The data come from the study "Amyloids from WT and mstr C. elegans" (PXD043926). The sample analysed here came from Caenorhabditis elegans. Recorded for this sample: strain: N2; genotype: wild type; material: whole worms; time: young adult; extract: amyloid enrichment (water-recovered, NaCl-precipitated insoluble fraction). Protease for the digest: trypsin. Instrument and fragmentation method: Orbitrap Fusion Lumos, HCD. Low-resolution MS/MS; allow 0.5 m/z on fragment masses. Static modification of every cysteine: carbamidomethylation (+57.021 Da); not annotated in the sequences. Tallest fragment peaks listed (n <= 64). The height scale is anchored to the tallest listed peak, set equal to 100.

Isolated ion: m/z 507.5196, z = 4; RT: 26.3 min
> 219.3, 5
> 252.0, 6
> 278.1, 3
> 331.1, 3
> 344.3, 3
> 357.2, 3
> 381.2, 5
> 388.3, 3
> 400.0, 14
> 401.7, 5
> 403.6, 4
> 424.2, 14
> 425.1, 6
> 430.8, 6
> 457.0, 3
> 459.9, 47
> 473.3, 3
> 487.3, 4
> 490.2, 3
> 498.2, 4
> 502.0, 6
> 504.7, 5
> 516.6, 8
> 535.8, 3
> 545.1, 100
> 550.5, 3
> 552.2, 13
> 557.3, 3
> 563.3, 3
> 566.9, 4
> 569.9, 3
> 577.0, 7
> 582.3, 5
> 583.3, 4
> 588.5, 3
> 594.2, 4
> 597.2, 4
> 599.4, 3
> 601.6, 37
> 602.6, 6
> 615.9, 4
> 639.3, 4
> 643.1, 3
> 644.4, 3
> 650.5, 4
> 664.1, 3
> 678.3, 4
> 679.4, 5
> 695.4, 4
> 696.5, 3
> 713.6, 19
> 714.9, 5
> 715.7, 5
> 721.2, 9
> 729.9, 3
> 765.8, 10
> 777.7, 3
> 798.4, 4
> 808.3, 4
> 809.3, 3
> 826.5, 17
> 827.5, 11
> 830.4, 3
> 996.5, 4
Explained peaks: y3 +GRR 388.3 | y7++ 424.2 | y8++ +A 459.9 | y10++ +GI 545.1 | y11++ +L 601.6 | y14++ +GGI 714.9 | y15++ +T 765.8 | b4 498.2 | b5 +T 599.4 | b7 +GG 713.6 | b8 +I 826.5 | b10 +LG 996.5 | b8 isotope 827.5
Peptide: FVNHTGGILGIAWSADGRR
Assignment confidence: very high
Mass error: -0.2 ppm | Bonds covered: 9 of 18 | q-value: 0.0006 | Measured neutral mass: 2026.049 Da